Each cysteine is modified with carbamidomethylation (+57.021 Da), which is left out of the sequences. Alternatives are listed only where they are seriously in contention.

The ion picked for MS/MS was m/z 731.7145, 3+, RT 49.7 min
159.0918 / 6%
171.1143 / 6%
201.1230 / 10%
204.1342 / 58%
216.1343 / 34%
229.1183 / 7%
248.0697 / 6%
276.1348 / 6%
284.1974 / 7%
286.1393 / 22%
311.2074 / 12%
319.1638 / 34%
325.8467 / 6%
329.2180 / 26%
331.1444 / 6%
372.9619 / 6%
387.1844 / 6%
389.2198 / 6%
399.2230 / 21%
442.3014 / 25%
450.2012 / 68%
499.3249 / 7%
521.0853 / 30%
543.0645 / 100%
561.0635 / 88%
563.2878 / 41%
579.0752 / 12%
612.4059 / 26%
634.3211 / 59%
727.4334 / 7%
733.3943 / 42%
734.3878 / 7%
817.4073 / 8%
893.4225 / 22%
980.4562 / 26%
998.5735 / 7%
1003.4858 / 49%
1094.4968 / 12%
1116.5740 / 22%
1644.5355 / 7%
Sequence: SKIIGIDLGTTNSCVAIMDGK, firm
Elemental formula: C92H161N25O32S2
Precursor error: +1.6 ppm
Share of listed intensity explained: 63%
Cleavages seen: 16 of 20
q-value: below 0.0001
Protein's organism: Caulobacter vibrioides
Peaks accounted for: {"internal IG": 171.1143, "internal ID-CO": 201.1230, "y2": 204.1342, "b2": 216.1343, "internal ID": 229.1183, "internal SC": 248.0697, "internal IIG": 284.1974, "internal GID": 286.1393, "b3-H2O": 311.2074, "y3": 319.1638, "b3": 329.2180, "internal CVA": 331.1444, "internal DLGT": 387.1844, "internal IGID": 399.2230, "b4": 442.3014, "y4": 450.2012, "b5": 499.3249, "y5": 563.2878, "b6": 612.4059, "y6": 634.3211, "b7": 727.4334, "y7": 733.3943, "y8": 893.4225, "y9": 980.4562, "b10": 998.5735, "y10": 1094.4968}

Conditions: The sample was obtained from Caulobacter vibrioides. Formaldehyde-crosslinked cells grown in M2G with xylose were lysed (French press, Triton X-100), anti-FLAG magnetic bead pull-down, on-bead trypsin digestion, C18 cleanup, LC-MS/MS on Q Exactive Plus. The sample: strain: NA1000 derivative; material: cells; extract: anti-FLAG co-immunoprecipitation after formaldehyde crosslinking. Protease: trypsin. Instrument = Q Exactive Plus; fragmentation = HCD.